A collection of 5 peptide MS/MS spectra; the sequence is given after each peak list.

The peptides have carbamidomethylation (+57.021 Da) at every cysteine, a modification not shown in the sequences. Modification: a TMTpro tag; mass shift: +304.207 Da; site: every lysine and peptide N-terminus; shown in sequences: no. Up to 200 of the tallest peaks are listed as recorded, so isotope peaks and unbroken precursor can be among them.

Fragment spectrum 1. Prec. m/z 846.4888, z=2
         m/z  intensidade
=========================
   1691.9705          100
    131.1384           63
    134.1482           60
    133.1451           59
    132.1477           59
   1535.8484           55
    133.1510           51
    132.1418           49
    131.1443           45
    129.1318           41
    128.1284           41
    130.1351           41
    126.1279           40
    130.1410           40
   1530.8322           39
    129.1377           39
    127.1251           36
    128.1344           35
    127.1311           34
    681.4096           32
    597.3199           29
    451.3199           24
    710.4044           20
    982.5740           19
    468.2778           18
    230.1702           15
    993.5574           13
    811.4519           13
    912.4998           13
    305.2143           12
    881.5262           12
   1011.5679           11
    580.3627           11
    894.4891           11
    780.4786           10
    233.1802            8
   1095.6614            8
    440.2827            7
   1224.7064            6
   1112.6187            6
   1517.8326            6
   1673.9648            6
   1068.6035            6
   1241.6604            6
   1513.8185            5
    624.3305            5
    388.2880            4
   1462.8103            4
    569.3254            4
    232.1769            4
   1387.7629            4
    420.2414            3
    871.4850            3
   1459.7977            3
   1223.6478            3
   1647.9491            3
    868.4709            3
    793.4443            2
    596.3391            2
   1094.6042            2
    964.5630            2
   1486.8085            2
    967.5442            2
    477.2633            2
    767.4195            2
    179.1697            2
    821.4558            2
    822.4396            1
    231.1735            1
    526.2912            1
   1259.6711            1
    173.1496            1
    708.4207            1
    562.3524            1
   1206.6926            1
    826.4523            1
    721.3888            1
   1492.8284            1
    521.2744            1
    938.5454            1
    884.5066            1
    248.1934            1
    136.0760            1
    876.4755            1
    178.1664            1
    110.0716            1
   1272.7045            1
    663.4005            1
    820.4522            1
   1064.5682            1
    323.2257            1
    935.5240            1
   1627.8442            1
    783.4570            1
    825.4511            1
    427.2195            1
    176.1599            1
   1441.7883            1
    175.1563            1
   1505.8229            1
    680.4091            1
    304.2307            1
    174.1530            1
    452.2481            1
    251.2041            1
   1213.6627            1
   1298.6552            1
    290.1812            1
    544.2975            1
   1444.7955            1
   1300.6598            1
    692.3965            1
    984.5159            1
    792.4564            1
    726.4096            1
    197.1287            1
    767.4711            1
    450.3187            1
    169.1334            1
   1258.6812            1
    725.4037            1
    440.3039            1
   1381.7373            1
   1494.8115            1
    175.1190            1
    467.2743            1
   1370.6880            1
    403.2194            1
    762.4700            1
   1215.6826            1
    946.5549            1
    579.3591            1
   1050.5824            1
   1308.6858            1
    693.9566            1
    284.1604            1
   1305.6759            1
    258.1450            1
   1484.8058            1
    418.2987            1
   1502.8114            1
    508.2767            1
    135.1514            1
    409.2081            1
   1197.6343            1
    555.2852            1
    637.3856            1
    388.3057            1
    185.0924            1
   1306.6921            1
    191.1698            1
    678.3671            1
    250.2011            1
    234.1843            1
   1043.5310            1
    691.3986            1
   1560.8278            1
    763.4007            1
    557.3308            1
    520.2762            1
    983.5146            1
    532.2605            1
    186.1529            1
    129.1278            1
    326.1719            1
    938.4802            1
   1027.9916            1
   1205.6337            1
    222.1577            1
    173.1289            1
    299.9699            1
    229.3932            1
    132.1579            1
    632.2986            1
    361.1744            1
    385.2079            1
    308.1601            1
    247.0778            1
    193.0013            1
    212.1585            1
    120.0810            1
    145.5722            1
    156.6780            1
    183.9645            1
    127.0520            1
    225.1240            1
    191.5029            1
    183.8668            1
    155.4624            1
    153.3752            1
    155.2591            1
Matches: {"YEITTVTEK": "99%"}
PTMs: only the fixed ones
Mass error: -0.5 ppm
Order not shown by the fragments: none
Identified fragments: 126.1279 (reporter ion), 127.1251 (reporter ion), 127.1311 (reporter ion), 128.1284 (reporter ion), 128.1344 (reporter ion), 129.1278 (reporter ion), 129.1318 (reporter ion), 129.1377 (reporter ion), 130.1351 (reporter ion), 130.1410 (reporter ion), 131.1384 (reporter ion), 131.1443 (reporter ion), 132.1418 (reporter ion), 132.1477 (reporter ion), 133.1451 (reporter ion), 133.1510 (reporter ion), 134.1482 (reporter ion), 135.1514 (reporter ion), 136.0760 (imm. Y), 305.2143 (tag ion), 403.2194 (internal TTVT), 440.2827 (a1), 451.3199 (y1), 468.2778 (b1), 562.3524 (y2-H2O), 569.3254 (a2), 580.3627 (y2), 597.3199 (b2), 663.4005 (y3-H2O), 681.4096 (y3), 692.3965 (b3-H2O), 710.4044 (b3), 762.4700 (y4-H2O), 780.4786 (y4), 783.4570 (a4), 793.4443 (b4-H2O), 811.4519 (b4), 881.5262 (y5), 884.5066 (a5), 894.4891 (b5-H2O), 912.4998 (b5), 964.5630 (y6-H2O), 982.5740 (y6), 993.5574 (b6-H2O), 1011.5679 (b6), 1094.6042 (b7-H2O), 1095.6614 (y7), 1112.6187 (b7), 1206.6926 (y8-H2O), 1213.6627 (a8), 1223.6478 (b8-H2O), 1224.7064 (y8), 1241.6604 (b8), 1691.9705 (precursor)

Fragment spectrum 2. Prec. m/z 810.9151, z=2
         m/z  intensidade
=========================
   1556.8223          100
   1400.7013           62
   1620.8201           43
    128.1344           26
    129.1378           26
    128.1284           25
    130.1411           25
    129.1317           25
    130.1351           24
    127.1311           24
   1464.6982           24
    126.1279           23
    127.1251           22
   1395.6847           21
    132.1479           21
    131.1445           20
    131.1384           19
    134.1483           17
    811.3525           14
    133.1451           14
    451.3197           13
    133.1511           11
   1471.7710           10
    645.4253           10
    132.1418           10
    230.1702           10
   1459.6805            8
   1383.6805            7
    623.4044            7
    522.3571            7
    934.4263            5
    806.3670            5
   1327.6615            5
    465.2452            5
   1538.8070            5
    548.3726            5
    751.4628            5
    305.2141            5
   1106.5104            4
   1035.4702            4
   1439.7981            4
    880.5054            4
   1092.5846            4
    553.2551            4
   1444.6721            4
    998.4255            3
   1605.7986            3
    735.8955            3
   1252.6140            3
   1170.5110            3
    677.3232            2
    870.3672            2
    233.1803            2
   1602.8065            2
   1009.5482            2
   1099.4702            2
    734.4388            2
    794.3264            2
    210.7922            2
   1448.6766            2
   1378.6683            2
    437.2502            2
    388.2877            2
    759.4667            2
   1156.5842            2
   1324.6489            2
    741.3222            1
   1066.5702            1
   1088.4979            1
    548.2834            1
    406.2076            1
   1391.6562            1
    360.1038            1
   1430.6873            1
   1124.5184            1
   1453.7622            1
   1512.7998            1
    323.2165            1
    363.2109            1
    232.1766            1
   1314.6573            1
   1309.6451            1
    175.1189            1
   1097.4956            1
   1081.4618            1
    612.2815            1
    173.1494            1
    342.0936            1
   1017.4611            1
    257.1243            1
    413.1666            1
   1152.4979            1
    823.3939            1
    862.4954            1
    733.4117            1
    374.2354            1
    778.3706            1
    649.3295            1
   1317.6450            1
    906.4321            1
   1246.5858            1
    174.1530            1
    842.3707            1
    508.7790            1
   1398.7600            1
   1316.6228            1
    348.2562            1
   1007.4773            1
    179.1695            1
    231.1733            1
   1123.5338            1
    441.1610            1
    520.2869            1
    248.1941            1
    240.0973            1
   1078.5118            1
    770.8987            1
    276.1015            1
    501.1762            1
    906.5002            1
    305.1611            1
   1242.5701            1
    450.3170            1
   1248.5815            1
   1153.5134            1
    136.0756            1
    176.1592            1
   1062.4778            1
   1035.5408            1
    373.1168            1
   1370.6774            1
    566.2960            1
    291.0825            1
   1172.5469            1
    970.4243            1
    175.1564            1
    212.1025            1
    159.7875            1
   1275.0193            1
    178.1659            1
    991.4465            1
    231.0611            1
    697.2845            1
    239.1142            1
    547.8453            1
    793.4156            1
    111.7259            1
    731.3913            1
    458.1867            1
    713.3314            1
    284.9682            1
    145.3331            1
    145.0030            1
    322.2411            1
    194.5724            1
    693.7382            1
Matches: {"CM[+15.9949]EEQTAK": "90%"}
PTMs: oxidation on M2
Mass error: +0.8 ppm
Order not shown by the fragments: none
Identified fragments: 126.1279 (reporter ion), 127.1251 (reporter ion), 127.1311 (reporter ion), 128.1284 (reporter ion), 128.1344 (reporter ion), 129.1317 (reporter ion), 129.1378 (reporter ion), 130.1351 (reporter ion), 130.1411 (reporter ion), 131.1384 (reporter ion), 131.1445 (reporter ion), 132.1418 (reporter ion), 132.1479 (reporter ion), 133.1451 (reporter ion), 133.1511 (reporter ion), 134.1483 (reporter ion), 305.2141 (tag ion), 437.2502 (a1), 451.3197 (y1), 465.2452 (b1), 522.3571 (y2), 548.2834 (b2-CH4SO), 612.2815 (b2), 623.4044 (y3), 677.3232 (b3-CH4SO), 713.3314 (a3), 734.4388 (y4-NH3), 741.3222 (b3), 751.4628 (y4), 806.3670 (b4-CH4SO), 842.3707 (a4), 862.4954 (y5-H2O), 870.3672 (b4), 880.5054 (y5), 934.4263 (b5-CH4SO), 970.4243 (a5), 998.4255 (b5), 1009.5482 (y6), 1035.4702 (b6-CH4SO), 1081.4618 (b6-H2O), 1092.5846 (y7-CH4SO), 1099.4702 (b6), 1106.5104 (b7-CH4SO), 1152.4979 (b7-H2O), 1156.5842 (y7), 1170.5110 (b7), 1620.8201 (precursor)

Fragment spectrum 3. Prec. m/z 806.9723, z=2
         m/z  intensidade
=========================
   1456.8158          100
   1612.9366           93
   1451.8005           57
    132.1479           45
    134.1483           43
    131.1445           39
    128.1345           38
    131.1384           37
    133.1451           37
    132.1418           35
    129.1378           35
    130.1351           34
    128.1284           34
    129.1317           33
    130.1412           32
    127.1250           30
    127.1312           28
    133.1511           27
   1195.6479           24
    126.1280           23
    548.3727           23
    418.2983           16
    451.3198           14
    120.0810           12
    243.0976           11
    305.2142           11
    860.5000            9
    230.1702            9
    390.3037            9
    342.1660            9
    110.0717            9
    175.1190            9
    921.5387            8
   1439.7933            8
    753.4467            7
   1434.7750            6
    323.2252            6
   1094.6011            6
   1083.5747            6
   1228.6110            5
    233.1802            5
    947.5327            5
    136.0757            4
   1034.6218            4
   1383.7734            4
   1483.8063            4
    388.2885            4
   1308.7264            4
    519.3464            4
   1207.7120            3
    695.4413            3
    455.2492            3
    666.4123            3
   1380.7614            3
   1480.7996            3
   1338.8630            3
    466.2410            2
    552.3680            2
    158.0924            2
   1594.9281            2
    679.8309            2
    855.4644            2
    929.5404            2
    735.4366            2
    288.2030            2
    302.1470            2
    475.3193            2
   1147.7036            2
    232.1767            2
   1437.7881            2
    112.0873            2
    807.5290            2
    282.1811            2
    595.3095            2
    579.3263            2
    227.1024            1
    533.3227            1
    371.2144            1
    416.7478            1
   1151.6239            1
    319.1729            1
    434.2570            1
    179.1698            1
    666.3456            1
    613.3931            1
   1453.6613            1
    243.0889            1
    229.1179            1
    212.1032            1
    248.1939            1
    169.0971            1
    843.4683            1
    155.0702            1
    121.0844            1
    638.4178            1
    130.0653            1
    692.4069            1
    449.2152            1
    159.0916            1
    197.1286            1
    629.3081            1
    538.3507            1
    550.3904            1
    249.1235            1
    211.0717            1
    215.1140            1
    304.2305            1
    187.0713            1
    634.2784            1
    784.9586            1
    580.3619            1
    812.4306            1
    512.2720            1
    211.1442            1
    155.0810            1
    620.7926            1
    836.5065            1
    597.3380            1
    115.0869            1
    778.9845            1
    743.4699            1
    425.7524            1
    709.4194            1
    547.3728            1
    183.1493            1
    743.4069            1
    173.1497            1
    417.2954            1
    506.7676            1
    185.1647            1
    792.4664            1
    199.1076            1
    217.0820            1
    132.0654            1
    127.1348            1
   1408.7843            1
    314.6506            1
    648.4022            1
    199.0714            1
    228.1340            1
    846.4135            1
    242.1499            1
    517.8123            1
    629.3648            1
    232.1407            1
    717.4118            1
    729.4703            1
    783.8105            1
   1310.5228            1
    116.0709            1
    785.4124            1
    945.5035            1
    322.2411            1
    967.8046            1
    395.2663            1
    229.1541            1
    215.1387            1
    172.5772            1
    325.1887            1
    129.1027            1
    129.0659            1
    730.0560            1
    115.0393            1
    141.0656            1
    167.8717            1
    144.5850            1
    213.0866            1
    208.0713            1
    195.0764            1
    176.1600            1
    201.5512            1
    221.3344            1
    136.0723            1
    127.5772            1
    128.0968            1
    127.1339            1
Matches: {"ITFSPALLFSGR": "99%"}
PTMs: only the fixed ones
Mass error: -0.5 ppm
Order not shown by the fragments: P5-A6
Identified fragments: 112.0873 (imm. R-NH3), 120.0810 (imm. F), 121.0844 (imm. F isotope), 126.1280 (reporter ion), 127.1250 (reporter ion), 127.1312 (reporter ion), 127.1339 (reporter ion), 127.1348 (reporter ion), 128.1284 (reporter ion), 128.1345 (reporter ion), 129.1317 (reporter ion), 129.1378 (reporter ion), 130.1351 (reporter ion), 130.1412 (reporter ion), 131.1384 (reporter ion), 131.1445 (reporter ion), 132.1418 (reporter ion), 132.1479 (reporter ion), 133.1451 (reporter ion), 133.1511 (reporter ion), 134.1483 (reporter ion), 158.0924 (y1-NH3), 175.1190 (y1), 215.1140 (y2-NH3), 232.1407 (y2), 282.1811 (internal PAL), 302.1470 (y3-NH3), 305.2142 (tag ion), 319.1729 (y3), 390.3037 (a1), 395.2663 (internal PALL), 418.2983 (b1), 449.2152 (y4-NH3), 466.2410 (y4), 519.3464 (b2), 579.3263 (y5), 629.3648 (internal PALLFS), 638.4178 (a3), 648.4022 (b3-H2O), 666.4123 (b3), 692.4069 (y6), 735.4366 (b4-H2O), 753.4467 (b4), 843.4683 (y8-NH3), 860.5000 (y8), 921.5387 (b6), 947.5327 (y9), 1034.6218 (b7), 1094.6011 (y10), 1147.7036 (b8), 1195.6479 (y11), 1612.9366 (precursor)

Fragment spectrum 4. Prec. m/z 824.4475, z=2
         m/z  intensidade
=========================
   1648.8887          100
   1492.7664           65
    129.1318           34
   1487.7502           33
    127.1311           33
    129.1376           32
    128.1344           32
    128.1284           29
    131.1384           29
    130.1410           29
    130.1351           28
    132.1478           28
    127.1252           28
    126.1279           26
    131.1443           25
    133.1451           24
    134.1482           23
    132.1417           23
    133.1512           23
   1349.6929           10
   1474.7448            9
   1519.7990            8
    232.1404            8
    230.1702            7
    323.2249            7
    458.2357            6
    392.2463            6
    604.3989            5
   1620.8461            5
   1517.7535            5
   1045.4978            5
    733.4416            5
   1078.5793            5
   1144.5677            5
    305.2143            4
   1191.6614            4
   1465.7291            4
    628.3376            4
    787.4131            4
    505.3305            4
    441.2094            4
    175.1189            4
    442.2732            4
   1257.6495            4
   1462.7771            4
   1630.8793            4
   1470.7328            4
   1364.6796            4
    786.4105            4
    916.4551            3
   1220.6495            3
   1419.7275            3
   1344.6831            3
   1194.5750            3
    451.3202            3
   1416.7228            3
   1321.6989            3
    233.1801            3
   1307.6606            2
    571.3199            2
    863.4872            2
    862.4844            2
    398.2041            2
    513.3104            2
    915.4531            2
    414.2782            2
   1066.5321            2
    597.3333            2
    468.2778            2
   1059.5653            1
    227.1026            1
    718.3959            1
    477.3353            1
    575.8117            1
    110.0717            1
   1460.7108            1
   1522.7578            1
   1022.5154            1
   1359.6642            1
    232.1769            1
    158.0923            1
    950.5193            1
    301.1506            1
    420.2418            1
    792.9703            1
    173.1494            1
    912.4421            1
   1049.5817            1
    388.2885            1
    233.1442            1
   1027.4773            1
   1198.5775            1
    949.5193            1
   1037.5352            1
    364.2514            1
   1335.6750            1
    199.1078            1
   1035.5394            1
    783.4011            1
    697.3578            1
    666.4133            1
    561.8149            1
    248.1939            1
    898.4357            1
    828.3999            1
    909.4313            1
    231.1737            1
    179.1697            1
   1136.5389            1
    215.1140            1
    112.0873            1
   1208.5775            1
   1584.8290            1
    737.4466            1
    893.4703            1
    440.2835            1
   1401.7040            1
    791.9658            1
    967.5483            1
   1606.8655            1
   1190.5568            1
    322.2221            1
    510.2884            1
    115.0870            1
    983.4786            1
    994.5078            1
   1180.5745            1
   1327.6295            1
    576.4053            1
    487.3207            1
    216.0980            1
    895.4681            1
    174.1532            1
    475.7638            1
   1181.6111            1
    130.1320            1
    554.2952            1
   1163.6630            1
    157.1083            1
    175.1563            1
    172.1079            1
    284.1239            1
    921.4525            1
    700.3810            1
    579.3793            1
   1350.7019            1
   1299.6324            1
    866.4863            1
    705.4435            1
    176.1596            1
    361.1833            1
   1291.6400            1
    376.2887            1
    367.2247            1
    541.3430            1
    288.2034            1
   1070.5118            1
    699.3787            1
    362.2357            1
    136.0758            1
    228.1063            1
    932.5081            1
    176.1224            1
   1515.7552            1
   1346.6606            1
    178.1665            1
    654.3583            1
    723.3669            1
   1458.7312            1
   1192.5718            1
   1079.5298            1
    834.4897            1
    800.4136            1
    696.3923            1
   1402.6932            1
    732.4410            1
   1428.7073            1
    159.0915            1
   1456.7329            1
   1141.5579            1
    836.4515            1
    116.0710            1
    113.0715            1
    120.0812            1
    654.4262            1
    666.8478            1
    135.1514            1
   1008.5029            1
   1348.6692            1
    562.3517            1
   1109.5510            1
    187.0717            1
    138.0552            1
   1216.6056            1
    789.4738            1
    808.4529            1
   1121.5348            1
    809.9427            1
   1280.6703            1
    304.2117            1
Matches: {"SLVEESQLPEGR": "90%"}
PTMs: only the fixed ones
Mass error: +0.3 ppm
Order not shown by the fragments: none
Identified fragments: 112.0873 (imm. R-NH3), 126.1279 (reporter ion), 127.1252 (reporter ion), 127.1311 (reporter ion), 128.1284 (reporter ion), 128.1344 (reporter ion), 129.1318 (reporter ion), 129.1376 (reporter ion), 130.1320 (reporter ion), 130.1351 (reporter ion), 130.1410 (reporter ion), 131.1384 (reporter ion), 131.1443 (reporter ion), 132.1417 (reporter ion), 132.1478 (reporter ion), 133.1451 (reporter ion), 133.1512 (reporter ion), 134.1482 (reporter ion), 135.1514 (reporter ion), 157.1083 (y1-H2O), 158.0923 (y1-NH3), 175.1189 (y1), 176.1224 (y1 isotope), 215.1140 (y2-NH3), 232.1404 (y2), 233.1442 (y2 isotope), 305.2143 (tag ion), 361.1833 (y3), 364.2514 (a1), 392.2463 (b1), 441.2094 (y4-NH3), 458.2357 (y4), 477.3353 (a2), 487.3207 (b2-H2O), 505.3305 (b2), 554.2952 (y5-NH3), 571.3199 (y5), 576.4053 (a3), 604.3989 (b3), 699.3787 (y6), 705.4435 (a4), 733.4416 (b4), 786.4105 (y7), 834.4897 (a5), 862.4844 (b5), 915.4531 (y8), 949.5193 (b6), 950.5193 (b6 isotope), 1027.4773 (y9-NH3), 1059.5653 (b7-H2O)

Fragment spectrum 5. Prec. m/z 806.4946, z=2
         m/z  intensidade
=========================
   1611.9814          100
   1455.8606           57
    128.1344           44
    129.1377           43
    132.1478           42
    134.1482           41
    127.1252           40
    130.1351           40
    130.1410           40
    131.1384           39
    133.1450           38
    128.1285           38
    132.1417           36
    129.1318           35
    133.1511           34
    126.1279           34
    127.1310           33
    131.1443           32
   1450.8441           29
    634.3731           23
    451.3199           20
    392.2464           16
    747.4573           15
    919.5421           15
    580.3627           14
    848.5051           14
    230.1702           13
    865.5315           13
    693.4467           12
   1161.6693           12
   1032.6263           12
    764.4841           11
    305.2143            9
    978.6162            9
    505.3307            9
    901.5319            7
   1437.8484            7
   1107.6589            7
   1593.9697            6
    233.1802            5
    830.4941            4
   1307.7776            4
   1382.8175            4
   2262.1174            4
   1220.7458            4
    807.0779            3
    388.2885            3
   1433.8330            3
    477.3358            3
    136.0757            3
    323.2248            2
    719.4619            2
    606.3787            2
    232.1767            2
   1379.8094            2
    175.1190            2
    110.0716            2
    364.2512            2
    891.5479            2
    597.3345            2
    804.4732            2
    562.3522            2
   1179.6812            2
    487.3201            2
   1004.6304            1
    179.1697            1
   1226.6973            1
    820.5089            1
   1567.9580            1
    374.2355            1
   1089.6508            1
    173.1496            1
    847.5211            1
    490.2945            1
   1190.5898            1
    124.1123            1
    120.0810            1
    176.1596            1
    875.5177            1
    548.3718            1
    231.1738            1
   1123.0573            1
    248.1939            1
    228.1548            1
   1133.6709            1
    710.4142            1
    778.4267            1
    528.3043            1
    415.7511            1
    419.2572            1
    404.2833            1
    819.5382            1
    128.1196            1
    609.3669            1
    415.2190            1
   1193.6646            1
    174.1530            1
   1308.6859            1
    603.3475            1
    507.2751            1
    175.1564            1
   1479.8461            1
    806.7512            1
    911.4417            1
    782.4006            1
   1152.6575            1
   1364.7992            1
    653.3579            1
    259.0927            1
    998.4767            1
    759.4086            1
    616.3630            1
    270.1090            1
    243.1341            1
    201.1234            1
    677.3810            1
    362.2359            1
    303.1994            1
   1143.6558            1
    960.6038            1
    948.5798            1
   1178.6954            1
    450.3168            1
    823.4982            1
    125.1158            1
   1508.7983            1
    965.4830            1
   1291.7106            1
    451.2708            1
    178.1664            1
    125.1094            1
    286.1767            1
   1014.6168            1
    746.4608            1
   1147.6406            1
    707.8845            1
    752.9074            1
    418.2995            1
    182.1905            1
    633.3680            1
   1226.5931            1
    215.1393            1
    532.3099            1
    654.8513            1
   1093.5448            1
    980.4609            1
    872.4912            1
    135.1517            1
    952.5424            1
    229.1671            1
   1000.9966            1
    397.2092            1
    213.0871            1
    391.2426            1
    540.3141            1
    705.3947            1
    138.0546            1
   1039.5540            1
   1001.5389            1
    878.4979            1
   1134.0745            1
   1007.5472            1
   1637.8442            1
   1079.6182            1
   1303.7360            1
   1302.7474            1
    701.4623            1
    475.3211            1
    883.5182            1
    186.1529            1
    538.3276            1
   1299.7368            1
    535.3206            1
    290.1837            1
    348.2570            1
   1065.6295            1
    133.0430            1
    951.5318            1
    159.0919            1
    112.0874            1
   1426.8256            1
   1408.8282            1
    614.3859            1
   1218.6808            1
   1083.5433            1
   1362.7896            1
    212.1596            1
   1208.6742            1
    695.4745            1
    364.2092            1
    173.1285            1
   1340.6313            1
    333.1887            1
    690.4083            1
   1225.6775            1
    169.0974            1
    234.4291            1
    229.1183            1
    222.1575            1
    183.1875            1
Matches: {"SIELTALEK": "99%"}
PTMs: only the fixed ones
Mass error: +0.4 ppm
Order not shown by the fragments: none
Identified fragments: 126.1279 (reporter ion), 127.1252 (reporter ion), 127.1310 (reporter ion), 128.1285 (reporter ion), 128.1344 (reporter ion), 129.1318 (reporter ion), 129.1377 (reporter ion), 130.1351 (reporter ion), 130.1410 (reporter ion), 131.1384 (reporter ion), 131.1443 (reporter ion), 132.1417 (reporter ion), 132.1478 (reporter ion), 133.1450 (reporter ion), 133.1511 (reporter ion), 134.1482 (reporter ion), 135.1517 (reporter ion), 215.1393 (internal LT), 243.1341 (internal IE), 286.1767 (internal LTA), 305.2143 (tag ion), 364.2512 (a1), 374.2355 (y4-NH3++), 392.2464 (b1), 415.2190 (internal ELTA), 451.3199 (y1), 477.3358 (a2), 487.3201 (b2-H2O), 505.3307 (b2), 562.3522 (y2-H2O), 580.3627 (y2), 606.3787 (a3), 616.3630 (b3-H2O), 634.3731 (b3), 693.4467 (y3), 719.4619 (a4), 747.4573 (b4), 764.4841 (y4), 820.5089 (a5), 830.4941 (b5-H2O), 847.5211 (y5-H2O), 848.5051 (b5), 865.5315 (y5), 891.5479 (a6), 901.5319 (b6-H2O), 919.5421 (b6), 960.6038 (y6-H2O), 978.6162 (y6), 1004.6304 (a7), 1014.6168 (b7-H2O), 1032.6263 (b7), 1089.6508 (y7-H2O), 1107.6589 (y7), 1133.6709 (a8), 1143.6558 (b8-H2O), 1161.6693 (b8), 1220.7458 (y8), 1611.9814 (precursor)

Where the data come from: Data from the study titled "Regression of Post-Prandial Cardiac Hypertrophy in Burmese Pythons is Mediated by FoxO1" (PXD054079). organism=Python bivittatus. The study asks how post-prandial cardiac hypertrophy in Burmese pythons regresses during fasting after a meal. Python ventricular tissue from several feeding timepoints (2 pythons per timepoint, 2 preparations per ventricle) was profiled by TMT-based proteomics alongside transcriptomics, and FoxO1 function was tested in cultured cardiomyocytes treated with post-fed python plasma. Proteolysis: trypsin. The experiment used Q Exactive HF-X as its mass spectrometer. Fragment peaks have been charge-reduced to 1+ wherever their charge could be determined.